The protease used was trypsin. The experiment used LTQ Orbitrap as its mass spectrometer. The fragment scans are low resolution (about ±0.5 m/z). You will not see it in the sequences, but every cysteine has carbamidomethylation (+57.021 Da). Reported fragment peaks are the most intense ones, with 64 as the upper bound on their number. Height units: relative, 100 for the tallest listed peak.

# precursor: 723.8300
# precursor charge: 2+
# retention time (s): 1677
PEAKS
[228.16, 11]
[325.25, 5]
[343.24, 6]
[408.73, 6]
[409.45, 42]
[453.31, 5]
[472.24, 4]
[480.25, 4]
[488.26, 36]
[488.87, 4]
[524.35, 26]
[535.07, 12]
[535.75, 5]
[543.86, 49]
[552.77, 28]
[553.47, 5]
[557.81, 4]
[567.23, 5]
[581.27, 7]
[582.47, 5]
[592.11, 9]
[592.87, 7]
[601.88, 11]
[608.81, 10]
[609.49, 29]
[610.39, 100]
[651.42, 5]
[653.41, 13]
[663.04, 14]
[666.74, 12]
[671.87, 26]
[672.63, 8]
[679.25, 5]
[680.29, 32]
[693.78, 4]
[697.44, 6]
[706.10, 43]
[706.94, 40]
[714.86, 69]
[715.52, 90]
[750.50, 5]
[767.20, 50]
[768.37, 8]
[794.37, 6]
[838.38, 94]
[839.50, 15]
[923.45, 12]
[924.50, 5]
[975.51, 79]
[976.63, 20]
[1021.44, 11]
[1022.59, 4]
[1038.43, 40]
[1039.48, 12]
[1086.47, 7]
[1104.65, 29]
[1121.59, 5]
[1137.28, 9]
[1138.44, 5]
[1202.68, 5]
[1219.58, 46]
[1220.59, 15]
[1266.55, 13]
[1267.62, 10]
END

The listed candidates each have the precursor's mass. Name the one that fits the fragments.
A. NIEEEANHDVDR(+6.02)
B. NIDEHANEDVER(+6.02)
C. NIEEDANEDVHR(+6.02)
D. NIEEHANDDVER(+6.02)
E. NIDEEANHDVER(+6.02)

Option B. Totals of matched b and y ions: 5 for A, 22 for B, 6 for C, 10 for D and 17 for E.

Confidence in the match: 0.99
Matched peaks: 610.39: y10^2+ | 838.38: y7 | 975.51: y8 | 714.86: parent-H2O^2+ | 1219.58: y10 | 409.45: y3 | 1038.43: b9 | 488.26: y8^2+ | 680.29: b6 | 1104.65: y9 | 609.49: b5 | 552.77: y9^2+ | 524.35: y4 | 976.63: y8 isotope | 1220.59: y10 isotope | 839.50: y7 isotope | 653.41: y5 | 1266.55: b11 | 923.45: b8 | 1039.48: b9 isotope | 666.74: y11^2+ | 228.16: b2 | 1021.44: b9-NH3 | 1267.62: b11 isotope | 581.27: a5 | 1086.47: y9-H2O | 794.37: b7 | 343.24: b3 | 750.50: y6-NH3 | 325.25: b3-H2O | 1202.68: y10-NH3 | 924.50: b8 isotope | 472.24: b4 | 1022.59: b9-NH3 isotope